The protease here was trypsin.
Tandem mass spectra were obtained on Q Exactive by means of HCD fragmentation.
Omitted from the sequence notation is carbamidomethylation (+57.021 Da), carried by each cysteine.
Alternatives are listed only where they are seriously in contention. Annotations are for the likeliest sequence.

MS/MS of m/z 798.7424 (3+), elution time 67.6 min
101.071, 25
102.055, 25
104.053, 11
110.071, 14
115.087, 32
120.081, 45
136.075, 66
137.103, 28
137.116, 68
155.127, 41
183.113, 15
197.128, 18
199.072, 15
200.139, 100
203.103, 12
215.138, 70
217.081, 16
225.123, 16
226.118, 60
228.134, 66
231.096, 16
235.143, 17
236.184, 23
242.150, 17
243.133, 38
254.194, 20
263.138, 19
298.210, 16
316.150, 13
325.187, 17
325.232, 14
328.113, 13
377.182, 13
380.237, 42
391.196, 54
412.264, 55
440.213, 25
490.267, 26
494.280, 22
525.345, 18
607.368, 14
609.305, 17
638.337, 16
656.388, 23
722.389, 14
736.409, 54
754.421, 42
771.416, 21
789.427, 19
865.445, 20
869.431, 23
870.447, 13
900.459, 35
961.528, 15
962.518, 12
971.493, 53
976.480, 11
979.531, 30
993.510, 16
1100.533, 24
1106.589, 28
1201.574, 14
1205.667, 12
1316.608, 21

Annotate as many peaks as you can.
155.127 (y1), 254.194 (y2), 325.232 (y3), 412.264 (y4), 525.345 (y5), 656.388 (y6), 771.416 (y7), 900.459 (y8), 971.493 (y9), 1100.533 (y10), 1201.574 (y11), 1316.608 (y12), 243.133 (b2), 754.421 (b6), 979.531 (b8), 490.267 (b8 2+), 137.116 (y1-H2O), 236.184 (y2-H2O), 225.123 (b2-H2O), 607.368 (b5-H2O), 736.409 (b6-H2O), 961.528 (b8-H2O), 102.055 (a1), 215.138 (a2), 199.072 (int. DT-H2O), 200.139 (int. QV-CO), 203.103 (int. TE-CO), 217.081 (int. DT), 226.118 (int. PQ), 228.134 (int. QV), 231.096 (int. TE), 316.150 (int. VDT), 325.187 (int. PQV), 440.213 (int. PQVD), 101.071 (imm. Q), 104.053 (imm. M), 120.081 (imm. F)

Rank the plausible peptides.
EIVK[Label:13C(6)15N(2)]FEPQVDTEAEDMISAVK[Label:13C(6)15N(2)]
Reliability: confident, 99%
Next best: nothing close

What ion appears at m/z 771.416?
m/z 771.416 is labelled y7, which refers to the last 7 residues (DMISAVK), charge 1+.

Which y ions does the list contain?
y1, y2, y3, y4, y5, y6, y7, y8, y9, y10, y11 and y12.

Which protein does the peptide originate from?
Tyrosine-protein kinase BAZ1B (BAZ1B, Q9UIG0), residues 823 to 843.